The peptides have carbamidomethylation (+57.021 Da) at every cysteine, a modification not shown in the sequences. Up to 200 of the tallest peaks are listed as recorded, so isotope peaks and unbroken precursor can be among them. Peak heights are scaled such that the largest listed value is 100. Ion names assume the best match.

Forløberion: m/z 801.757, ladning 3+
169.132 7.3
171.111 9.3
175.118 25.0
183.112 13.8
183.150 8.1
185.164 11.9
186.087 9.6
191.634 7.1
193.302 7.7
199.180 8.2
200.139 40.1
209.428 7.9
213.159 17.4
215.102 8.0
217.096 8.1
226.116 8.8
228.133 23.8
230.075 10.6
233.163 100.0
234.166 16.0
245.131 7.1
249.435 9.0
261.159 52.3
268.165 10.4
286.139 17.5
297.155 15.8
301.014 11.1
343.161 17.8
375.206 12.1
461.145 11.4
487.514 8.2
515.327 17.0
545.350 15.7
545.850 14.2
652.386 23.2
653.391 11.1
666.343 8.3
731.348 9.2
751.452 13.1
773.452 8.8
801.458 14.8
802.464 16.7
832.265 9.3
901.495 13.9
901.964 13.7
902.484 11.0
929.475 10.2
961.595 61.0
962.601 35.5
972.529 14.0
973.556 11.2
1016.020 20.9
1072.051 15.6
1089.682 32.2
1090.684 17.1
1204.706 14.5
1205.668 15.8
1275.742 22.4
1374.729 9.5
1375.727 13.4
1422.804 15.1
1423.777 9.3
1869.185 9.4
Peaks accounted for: y1 (175.118); y5 (515.327); y6 (652.386); y7 (751.452); y9 (961.595); y10 (1089.682); y10^2 (545.350); y11 (1204.706); y12 (1275.742); y13 (1422.804); y19^2 (1072.051); b2 (261.159); a2 (233.163); int(GI) (171.111); int(LV-CO) (185.164); int(IN-CO) (200.139); int(LV) (213.159); int(IN) (228.133); int(ND) (230.075); int(IND) (343.161); int(NDAC) (461.145); a2 iso1 (234.166); y10^2 iso1 (545.850); y6 iso1 (653.391); y9 iso1 (962.601); y10 iso1 (1090.684)
Suggested sequence: FLINDACFFADKPLVHGGILR
Match confidence: secure
Modifications: only the fixed ones | Theoretical neutral mass: 2402.2569 Da | Explained intensity: 61% | Bonds covered: 10 of 20 | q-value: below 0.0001 | Precursor neutral mass: 2402.249 Da | Residues the ladder does not order: F1-L2, I3-F8, P13-L14, G17-L20

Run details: The origin of the sample is Nitrospira moscoviensis. The sample was digested using trypsin. The instrument in this experiment was Q Exactive.